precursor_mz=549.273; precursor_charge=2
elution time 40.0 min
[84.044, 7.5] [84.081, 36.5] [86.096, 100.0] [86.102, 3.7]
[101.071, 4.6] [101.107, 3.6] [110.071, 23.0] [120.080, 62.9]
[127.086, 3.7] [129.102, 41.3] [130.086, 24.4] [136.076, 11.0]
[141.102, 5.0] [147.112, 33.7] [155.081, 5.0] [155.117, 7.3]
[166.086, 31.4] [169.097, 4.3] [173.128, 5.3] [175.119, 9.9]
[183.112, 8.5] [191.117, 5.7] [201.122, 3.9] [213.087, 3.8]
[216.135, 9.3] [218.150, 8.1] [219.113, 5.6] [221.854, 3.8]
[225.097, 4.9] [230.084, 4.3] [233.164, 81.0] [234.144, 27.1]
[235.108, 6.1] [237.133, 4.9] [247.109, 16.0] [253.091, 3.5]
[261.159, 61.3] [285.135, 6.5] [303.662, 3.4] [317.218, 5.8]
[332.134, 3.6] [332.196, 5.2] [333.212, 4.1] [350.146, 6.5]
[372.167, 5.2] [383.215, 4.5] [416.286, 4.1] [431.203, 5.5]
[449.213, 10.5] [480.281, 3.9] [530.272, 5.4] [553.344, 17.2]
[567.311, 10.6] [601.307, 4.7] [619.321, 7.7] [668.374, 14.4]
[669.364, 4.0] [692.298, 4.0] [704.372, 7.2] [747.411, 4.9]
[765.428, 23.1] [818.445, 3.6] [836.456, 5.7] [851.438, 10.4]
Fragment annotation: 147.112 y1 +K | 234.144 y2 +S | 333.212 y3 +V | 480.281 y4 +F | 567.311 y5 +S | 704.372 y6 +H | 851.438 y7 +F | 247.109 b2 +VM[Oxidation] | 129.102 y1-H2O | 130.086 y1-NH3 | 216.135 y2-H2O | 183.112 b2-CH4SO | 219.113 a2 | 372.167 internal-FHS | 84.081 immonium K-NH3 | 101.107 immonium K | 110.071 immonium H | 120.080 immonium F
Peptide: VM[Oxidation]FHSFVSK [very strong]
PTMs: oxidation on M2
Monoisotopic mass: 1096.5376 Da
Explained intensity: 38%
Backbone bonds with an ion: 7 of 8
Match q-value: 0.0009
Taxon: Homo sapiens
Measured neutral mass: 1096.531 Da

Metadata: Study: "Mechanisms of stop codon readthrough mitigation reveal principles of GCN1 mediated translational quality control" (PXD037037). Species in the dataset: Caenorhabditis elegans and Homo sapiens. For digestion, trypsin was used. Spectra were acquired by HCD fragmentation; the instrument was Q Exactive HF.